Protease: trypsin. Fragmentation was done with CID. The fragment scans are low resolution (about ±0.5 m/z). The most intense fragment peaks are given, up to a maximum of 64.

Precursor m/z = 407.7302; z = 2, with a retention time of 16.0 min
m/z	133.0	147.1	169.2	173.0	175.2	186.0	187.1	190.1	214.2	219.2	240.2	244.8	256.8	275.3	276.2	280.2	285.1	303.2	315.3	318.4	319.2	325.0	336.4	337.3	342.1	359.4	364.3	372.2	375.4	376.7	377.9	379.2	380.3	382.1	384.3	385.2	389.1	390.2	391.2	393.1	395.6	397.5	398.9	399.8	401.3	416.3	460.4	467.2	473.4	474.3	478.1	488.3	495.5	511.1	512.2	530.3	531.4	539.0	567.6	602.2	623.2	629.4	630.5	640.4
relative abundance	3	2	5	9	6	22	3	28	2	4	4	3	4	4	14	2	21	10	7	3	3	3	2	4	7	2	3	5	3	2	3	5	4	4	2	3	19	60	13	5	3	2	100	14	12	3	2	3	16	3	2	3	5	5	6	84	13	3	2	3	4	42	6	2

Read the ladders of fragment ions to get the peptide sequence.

A neutral mass of 813.446 Da follows from the precursor at m/z 407.7302 with charge 2+.

y ions, from the C-terminus, starting at water plus a proton (19.018):
y1 175.2: +156.2 = R
y2 303.2: +128.0 = K/Q
y3 416.3: +113.1 = L/I
y4 473.4: +57.1 = G
y5 530.3: +56.9 = G
y6 629.4: +99.1 = V
Last y ion to whole peptide (MH+): 185.1 = a gap that fits A + N, or G + K/Q (order open)

b series, N-terminal end first, starting from the mass of a proton (1.007):
b2 186.0: +185.0 = a gap that fits A + N, or G + K/Q (order open)
b3 285.1: +99.1 = V
b4 342.1: +57.0 = G
b 640.4: +298.3 = a gap of unknown composition
Between the last b ion and the whole peptide (MH+ - H2O): 156.0 = R

These singly charged ions give only part of the sequence: {185.0}VGGL(K/Q)R. L stands for leucine or isoleucine, which have the same mass.

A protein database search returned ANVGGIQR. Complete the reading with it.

AN weighs 185.080, for the gap of 185.0.
Whole peptide: calculated 813.446 Da, measured 813.446.

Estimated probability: 0.99
Fragment assignments:
mz,ion
175.2,y1
303.2,y2
416.3,y3
473.4,y4
530.3,y5
629.4,y6
186.0,b2
285.1,b3
342.1,b4
640.4,b7
398.9,precursor-H2O^2+
474.3,y4 isotope
531.4,y5 isotope
630.5,y6 isotope